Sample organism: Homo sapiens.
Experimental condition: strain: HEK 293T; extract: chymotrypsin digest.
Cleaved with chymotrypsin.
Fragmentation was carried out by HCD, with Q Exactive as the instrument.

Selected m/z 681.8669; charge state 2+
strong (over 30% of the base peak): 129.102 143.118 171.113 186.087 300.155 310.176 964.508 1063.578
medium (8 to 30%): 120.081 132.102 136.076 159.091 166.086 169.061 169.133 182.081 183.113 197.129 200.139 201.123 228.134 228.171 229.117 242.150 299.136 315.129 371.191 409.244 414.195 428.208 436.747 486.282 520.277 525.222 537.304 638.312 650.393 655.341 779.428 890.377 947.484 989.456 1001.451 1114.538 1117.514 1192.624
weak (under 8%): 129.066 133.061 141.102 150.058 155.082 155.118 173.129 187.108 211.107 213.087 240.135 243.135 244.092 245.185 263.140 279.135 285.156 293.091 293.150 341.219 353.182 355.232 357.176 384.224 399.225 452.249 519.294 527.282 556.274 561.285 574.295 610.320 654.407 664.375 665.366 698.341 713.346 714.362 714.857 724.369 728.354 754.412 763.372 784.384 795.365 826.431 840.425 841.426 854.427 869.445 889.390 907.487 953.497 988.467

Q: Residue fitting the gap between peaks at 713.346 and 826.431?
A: The gap equals 113.085 and corresponds to leucine or isoleucine (L/I), which has a residue mass of 113.084.

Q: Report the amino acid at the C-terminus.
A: Y, that is, tyrosine.

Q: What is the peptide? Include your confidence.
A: {"GLEVGQEIQVKY": "firm"}

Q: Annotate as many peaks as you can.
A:
182.081,y(1)
310.176,y(2)
409.244,y(3)
537.304,y(4)
650.393,y(5)
779.428,y(6)
907.487,y(7)
964.508,y(8)
1063.578,y(9)
1192.624,y(10)
171.113,b(2)
300.155,b(3)
399.225,b(4)
713.346,b(7)
826.431,b(8)
293.150,y(2)-NH3
519.294,y(4)-H2O
520.277,y(4)-NH3
947.484,y(8)-NH3
143.118,a(2)
186.087,int. GQ
200.139,int. QV-CO
201.123,int. EV-CO
211.107,int. EV-H2O
228.134,int. QV
228.171,int. VK
229.117,int. EV
242.150,int. IQ
243.135,int. LE
285.156,int. VGQ
315.129,int. GQE
341.219,int. IQV
353.182,int. QEI-H2O
371.191,int. QEI
414.195,int. EVGQ
136.076,Imm-Y